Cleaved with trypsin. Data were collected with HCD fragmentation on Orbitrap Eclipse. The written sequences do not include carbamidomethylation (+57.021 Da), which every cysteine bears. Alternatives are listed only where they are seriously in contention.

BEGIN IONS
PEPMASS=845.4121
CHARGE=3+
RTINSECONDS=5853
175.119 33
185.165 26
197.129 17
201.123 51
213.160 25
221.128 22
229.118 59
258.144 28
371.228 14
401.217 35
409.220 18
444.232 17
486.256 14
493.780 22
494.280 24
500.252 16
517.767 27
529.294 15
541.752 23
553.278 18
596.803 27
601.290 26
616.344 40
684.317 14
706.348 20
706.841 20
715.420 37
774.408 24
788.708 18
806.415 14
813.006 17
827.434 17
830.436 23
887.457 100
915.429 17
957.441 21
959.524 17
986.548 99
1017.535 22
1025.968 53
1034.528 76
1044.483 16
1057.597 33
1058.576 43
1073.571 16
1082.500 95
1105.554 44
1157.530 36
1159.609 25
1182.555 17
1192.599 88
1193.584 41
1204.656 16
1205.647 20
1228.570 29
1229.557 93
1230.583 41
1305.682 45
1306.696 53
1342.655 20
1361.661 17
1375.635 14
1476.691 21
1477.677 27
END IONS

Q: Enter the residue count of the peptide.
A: 23 residues in total.

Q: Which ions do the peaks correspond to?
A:
m/z 175.119: y1
m/z 201.123: int. SI
m/z 258.144: b3
m/z 371.228: b4
m/z 401.217: y3
m/z 444.232: y8++
m/z 517.767: y9++
m/z 541.752: b10++
m/z 553.278: y10++
m/z 596.803: y11++
m/z 616.344: y5
m/z 706.348: b13-H2O++
m/z 715.420: y6
m/z 830.436: y7
m/z 887.457: y8
m/z 957.441: y17++
m/z 1025.968: y18++
m/z 1034.528: y9
m/z 1082.500: b10
m/z 1105.554: y10
m/z 1182.555: y21++
m/z 1192.599: y11
m/z 1229.557: b11
m/z 1305.682: y12
m/z 1306.696: y12 iso1
m/z 1342.655: b12

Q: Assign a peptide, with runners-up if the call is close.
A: VASILHDDCAFLSAFGDVSKPER
Match probability: 99%

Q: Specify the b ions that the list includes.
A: b3, b4, b10, b11 and b12.